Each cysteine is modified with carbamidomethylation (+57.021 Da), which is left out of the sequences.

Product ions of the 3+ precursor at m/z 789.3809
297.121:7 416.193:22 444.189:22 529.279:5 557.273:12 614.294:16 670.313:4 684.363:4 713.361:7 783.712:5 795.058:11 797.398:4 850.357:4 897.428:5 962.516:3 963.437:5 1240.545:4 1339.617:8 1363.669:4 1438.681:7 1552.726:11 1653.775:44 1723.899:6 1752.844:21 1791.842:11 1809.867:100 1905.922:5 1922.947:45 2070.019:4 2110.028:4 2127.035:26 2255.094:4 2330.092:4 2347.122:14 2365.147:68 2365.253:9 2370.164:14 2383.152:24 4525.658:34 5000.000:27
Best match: [Gln->pyro-Glu]-QQGFLGVTNVVNYIGNHDHDR
Confidence: very strong
PTMs: cyclisation to pyroglutamate on the N-terminus; Formula: C103H152N32O33; Precursor mass error: +0.4 ppm; Explained intensity: 64%; Cleavages seen: 13 of 20
Labelled peaks: b_3 297.121 | a_4 416.193 | b_4 444.189 | a_5 529.279 | b_5 557.273 | b_6 614.294 | y_11^2 670.313 | b_7 713.361 | prec-NH3^3 783.712 | y_7 850.357 | y_8 963.437 | y_10 1240.545 | y_11 1339.617 | y_12 1438.681 | y_13 1552.726 | y_14 1653.775 | y_15 1752.844 | y_16-H2O 1791.842 | y_16 1809.867 | y_17-NH3 1905.922 | y_17 1922.947 | y_18 2070.019 | y_19-NH3 2110.028 | y_19 2127.035 | y_20 2255.094

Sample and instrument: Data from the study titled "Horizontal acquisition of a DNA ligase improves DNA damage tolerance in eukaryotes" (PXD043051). The sample was sourced from Adineta vaga. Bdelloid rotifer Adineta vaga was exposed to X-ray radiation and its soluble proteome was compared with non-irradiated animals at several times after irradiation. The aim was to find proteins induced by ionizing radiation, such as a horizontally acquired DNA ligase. Sample details: material: whole animal soluble protein extract. The protease here was trypsin. The mass spectrometer was timsTOF Pro.